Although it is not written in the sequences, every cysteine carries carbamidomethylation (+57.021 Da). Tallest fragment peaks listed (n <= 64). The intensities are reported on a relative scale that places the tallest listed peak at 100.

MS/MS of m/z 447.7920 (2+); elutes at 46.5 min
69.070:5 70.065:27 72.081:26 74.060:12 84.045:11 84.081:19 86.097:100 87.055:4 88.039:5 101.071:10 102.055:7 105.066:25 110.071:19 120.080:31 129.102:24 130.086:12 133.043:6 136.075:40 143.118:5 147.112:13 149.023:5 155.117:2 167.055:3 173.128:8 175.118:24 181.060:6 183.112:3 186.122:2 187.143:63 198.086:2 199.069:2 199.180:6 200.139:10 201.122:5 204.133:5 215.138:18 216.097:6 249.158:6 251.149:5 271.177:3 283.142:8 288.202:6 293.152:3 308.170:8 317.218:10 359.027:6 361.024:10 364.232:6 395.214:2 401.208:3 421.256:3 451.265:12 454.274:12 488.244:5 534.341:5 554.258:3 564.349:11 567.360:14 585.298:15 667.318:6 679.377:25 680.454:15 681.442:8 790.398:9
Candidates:
#1 TLIIHGLK (very strong)
Modifications: none
Mass error: -0.4 ppm
Matched intensity: 42%
Backbone bonds with an ion: 5 of 7
Source protein: BPHL (MEDL_25246, A0A8S3RQD6)
Location: 262-269
Protein's organism: Mytilus edulis
Precursor neutral mass: 893.569 Da
Annotated peaks: [(86.097, "imm(L/I)"), (187.143, "a2+"), (129.102, "y1-H2O+"), (110.071, "imm(H)"), (84.081, "imm(K-NH3)"), (215.138, "b2+"), (567.360, "y5+"), (147.112, "y1+"), (74.060, "a1+"), (130.086, "y1-NH3+"), (454.274, "y4+"), (317.218, "y3+"), (308.170, "internal-IHG"), (364.232, "internal-IIH"), (421.256, "internal-IIHG")]

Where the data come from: The biological material was derived from Mytilus edulis. Experimental condition: material: digestive gland mitochondria; extract: phosphoprotein enrichment; treatment: normoxic control. Proteins were cut into peptides with trypsin. Instrument | Q Exactive.